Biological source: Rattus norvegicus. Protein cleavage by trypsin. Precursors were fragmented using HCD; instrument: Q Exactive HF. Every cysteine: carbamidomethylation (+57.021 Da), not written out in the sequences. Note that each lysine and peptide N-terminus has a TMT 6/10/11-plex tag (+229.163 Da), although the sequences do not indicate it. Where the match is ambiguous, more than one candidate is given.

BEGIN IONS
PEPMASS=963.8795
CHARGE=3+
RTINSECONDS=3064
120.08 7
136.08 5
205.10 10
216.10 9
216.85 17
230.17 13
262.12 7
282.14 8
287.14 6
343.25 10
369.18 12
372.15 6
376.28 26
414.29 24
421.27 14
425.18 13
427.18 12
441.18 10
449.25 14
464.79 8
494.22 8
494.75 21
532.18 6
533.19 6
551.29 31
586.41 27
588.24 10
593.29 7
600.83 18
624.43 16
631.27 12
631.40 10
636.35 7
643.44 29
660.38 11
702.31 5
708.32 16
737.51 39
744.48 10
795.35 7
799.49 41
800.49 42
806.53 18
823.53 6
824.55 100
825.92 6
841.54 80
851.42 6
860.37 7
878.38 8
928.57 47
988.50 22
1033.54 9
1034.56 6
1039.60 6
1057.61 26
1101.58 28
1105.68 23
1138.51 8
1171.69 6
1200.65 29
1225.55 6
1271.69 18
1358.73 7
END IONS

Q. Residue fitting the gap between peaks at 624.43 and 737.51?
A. The residue matching the gap of 113.08 is leucine or isoleucine (L/I), residue mass 113.08.

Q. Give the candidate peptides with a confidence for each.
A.
1. LAPLLSPPSPDVDSTLESPTGPLK: 99%

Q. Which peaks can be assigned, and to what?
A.
* 230.17 = whole tag
* 282.14 = internal-SPP
* 343.25 = b1
* 369.18 = internal-SPPS
* 376.28 = y1
* 414.29 = b2
* 421.27 = y6^2
* 427.18 = internal-PDVD
* 464.79 = y7^2
* 494.22 = internal-PPSPD
* 586.41 = y3
* 593.29 = internal-PPSPDV
* 624.43 = b4
* 643.44 = y4
* 737.51 = b5
* 744.48 = y5
* 806.53 = b6-H2O
* 823.53 = y6-H2O
* 824.55 = b6
* 841.54 = y6
* 928.57 = y7
* 1033.54 = y18^2
* 1039.60 = y8-H2O
* 1057.61 = y8
* 1105.68 = b9

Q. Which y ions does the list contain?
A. y1, y3, y4, y5, y6, y7, y8 and y18.